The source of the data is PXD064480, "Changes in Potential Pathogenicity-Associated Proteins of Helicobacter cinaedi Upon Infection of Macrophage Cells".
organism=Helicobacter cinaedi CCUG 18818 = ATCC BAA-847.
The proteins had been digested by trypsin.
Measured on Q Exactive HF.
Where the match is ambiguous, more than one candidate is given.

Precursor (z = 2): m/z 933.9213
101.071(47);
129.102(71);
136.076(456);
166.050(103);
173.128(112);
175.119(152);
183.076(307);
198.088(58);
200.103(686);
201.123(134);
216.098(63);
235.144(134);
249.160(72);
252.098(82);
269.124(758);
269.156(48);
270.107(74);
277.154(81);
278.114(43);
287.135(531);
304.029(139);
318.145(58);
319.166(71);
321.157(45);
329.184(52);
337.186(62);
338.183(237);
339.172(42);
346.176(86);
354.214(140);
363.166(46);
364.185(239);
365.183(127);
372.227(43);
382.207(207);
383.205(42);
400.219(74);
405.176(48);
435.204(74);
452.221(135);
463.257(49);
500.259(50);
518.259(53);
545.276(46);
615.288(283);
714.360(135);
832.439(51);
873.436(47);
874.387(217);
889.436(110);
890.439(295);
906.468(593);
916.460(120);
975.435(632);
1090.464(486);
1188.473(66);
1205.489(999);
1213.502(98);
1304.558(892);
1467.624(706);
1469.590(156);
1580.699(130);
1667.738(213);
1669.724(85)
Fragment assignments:
m/z 175.119: y1
m/z 338.183: y2
m/z 452.221: y3
m/z 615.288: y4
m/z 714.360: y5
m/z 874.387: y6
m/z 975.435: y7
m/z 1090.464: y8
m/z 1205.489: y9
m/z 1304.558: y10
m/z 1467.624: y11
m/z 1580.699: y12
m/z 1667.738: y13
m/z 200.103: b2
m/z 287.135: b3
m/z 400.219: b4
m/z 321.157: y2-NH3
m/z 1188.473: y9-NH3
m/z 183.076: b2-NH3
m/z 269.124: b3-H2O
m/z 270.107: b3-NH3
m/z 382.207: b4-H2O
m/z 545.276: b5-H2O
m/z 372.227: a4
m/z 173.128: int SL-CO
m/z 198.088: int QS-H2O
m/z 201.123: int SL
m/z 216.098: int QS
m/z 249.160: int LY-CO
m/z 277.154: int LY
m/z 278.114: int YN
m/z 329.184: int QSL
m/z 346.176: int SLY-H2O
m/z 364.185: int SLY
m/z 463.257: int SLYV
m/z 101.071: Q immonium
m/z 136.076: Y immonium
Peptide: AQSLYVDDTC[Carbamidomethyl]VYNYR
Confidence: high, 99%
PTMs: carbamidomethylation on C10
Calculated mass: 1865.8254 Da
Mass error: +1.4 ppm
Explained intensity: 76%
Protein match: Glycosyltransferase, group 2 family protein (HCBAA847_0146, A0AAI8MKU4)
Species: Helicobacter cinaedi
Neutral mass: 1865.828 Da
Order not shown by the fragments: A1-Q2